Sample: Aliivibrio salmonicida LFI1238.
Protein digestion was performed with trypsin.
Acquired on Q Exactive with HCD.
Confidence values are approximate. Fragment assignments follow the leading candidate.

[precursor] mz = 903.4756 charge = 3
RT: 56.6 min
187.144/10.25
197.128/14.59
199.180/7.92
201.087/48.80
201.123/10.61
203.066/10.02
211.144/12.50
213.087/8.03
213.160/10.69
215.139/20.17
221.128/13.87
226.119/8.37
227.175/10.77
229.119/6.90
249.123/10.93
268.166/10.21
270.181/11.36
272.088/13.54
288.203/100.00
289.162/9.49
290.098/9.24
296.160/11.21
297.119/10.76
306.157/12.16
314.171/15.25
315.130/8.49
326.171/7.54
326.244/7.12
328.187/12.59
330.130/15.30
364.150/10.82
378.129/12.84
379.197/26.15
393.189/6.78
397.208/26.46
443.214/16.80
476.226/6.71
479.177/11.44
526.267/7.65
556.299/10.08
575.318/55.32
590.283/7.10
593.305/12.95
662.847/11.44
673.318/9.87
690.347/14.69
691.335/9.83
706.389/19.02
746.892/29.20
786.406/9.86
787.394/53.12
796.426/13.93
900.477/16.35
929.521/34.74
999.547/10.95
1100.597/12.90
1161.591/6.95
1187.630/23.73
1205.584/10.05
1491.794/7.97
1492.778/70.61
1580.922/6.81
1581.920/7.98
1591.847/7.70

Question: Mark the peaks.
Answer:
288.203: y2 +IR
575.318: y5 +TAD
690.347: y6 +N(+0.98)
787.394: y7 +P
900.477: y8 +L
999.547: y9 +V
1100.597: y10 +T
1187.630: y11 +S
662.847: y12(2+) +H
1492.778: y14 +PA
746.892: y14(2+)
1591.847: y15 +V
796.426: y15(2+)
201.087: b2 +EA
314.171: b3 +L
673.318: y6-NH3
296.160: b3-H2O
397.208: b4-H2O
187.144: int LT-CO
197.128: int VP
199.180: int LL-CO
201.123: int TV
211.144: int LP
213.087: int PN(+0.98)
213.160: int VL
215.139: int LT
221.128: int TF-CO
227.175: int LL
229.119: int DI
249.123: int TF
268.166: int VPA
306.157: int PAH
326.171: int LPN(+0.98)
326.244: int VLL
328.187: int DVL
330.130: int DDV
364.150: int TFD
378.129: int FDD
393.189: int PAHS
443.214: int DDVL
479.177: int TFDD
593.305: int PAHSTV

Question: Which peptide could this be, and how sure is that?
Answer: EALTFDDVLLVPAHSTVLPN(+0.98)TADIR
Chance of being right: 99%